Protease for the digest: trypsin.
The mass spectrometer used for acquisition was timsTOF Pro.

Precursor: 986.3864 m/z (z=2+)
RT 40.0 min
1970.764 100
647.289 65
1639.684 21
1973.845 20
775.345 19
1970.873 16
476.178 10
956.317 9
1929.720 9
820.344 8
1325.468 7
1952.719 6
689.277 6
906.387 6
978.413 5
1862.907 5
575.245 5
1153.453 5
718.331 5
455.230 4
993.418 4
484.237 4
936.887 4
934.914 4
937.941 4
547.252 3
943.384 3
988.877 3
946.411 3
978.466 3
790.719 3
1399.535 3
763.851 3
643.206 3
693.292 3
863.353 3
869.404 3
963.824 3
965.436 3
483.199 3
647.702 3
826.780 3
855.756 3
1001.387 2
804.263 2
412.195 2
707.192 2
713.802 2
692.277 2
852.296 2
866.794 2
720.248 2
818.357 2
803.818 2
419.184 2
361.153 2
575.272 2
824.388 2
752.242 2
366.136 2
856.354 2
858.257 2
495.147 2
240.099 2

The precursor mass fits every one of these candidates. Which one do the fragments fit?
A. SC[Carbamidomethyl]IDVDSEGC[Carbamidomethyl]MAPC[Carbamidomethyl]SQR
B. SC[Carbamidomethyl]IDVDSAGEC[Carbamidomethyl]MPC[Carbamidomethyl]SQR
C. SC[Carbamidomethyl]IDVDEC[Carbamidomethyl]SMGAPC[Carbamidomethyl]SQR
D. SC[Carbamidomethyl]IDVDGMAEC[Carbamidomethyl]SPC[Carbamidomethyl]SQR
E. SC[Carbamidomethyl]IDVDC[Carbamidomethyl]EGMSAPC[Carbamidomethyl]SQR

SC[Carbamidomethyl]IDVDEC[Carbamidomethyl]SMGAPC[Carbamidomethyl]SQR (C).

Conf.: secure, 99%
Peak identities: [(647.289, "y5"), (718.331, "y6"), (775.345, "y7"), (906.387, "y8"), (993.418, "y9"), (1153.453, "y10"), (361.153, "b3"), (476.178, "b4"), (575.245, "b5"), (1325.468, "b12"), (547.252, "a5")]